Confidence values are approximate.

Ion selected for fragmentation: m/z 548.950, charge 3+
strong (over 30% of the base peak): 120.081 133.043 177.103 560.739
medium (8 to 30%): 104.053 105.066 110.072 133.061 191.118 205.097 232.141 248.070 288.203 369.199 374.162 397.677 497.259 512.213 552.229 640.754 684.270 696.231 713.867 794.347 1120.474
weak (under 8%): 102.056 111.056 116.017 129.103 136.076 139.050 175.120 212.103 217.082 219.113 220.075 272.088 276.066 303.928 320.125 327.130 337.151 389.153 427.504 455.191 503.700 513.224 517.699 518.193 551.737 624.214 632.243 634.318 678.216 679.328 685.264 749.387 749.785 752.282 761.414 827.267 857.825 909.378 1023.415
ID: FAGDKDHLTKEDLR
Match probability: 90%
Mods: none | Formula: C71H113N21O24 | Calculated monoisotopic mass: 1643.8267 Da | Share of listed intensity explained: 18% | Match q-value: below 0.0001 | Protein's organism: Mus musculus | Measured neutral mass: 1643.828 Da
Assigned peaks: 102.056 [E immonium] | 110.072 [H immonium] | 120.081 [F immonium] | 175.120 [y1] | 191.118 [a2] | 219.113 [b2] | 288.203 [y2] | 679.328 [b12++] | 713.867 [y12++] | 749.387 [y13++] | 761.414 [y6]

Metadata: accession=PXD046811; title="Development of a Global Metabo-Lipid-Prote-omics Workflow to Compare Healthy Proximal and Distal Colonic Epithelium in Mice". Material from Mus musculus was analysed. Experimental condition: genotype: wild type; health: healthy. Peptides were produced with trypsin as the protease. Fragment spectra were generated by HCD and measured on Q Exactive HF-X.